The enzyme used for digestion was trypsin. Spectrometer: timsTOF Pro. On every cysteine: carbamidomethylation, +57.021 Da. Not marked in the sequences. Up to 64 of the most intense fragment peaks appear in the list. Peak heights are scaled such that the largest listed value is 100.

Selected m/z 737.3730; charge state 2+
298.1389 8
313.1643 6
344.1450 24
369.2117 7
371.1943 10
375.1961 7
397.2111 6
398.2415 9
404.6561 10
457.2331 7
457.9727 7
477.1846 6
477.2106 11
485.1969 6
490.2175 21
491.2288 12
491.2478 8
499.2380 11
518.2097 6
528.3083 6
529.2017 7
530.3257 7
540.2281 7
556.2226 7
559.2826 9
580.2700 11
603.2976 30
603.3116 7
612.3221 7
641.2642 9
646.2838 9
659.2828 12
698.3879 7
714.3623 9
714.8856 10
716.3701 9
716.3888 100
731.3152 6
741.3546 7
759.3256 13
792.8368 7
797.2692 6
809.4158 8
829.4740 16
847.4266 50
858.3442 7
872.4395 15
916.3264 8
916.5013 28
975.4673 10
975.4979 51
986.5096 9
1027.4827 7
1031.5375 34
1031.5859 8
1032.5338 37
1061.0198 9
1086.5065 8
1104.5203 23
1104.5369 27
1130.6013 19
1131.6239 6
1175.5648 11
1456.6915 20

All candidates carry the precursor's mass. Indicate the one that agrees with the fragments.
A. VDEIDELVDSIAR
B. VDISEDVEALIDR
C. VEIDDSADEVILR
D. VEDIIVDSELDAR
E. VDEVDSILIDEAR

VDEVDSILIDEAR, option E. Count of matched b and y ions: 3 for A, 2 for B, 2 for C, 4 for D and 9 for E.

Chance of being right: 99%
Peaks accounted for:
- 344.1450: b3
- 375.1961: y3
- 490.2175: y4
- 540.2281: b5-H2O
- 603.3116: y5
- 698.3879: y6-H2O
- 716.3888: y6
- 829.4740: y7
- 916.5013: y8
- 1031.5375: y9
- 1032.5338: y9 M+1
- 1130.6013: y10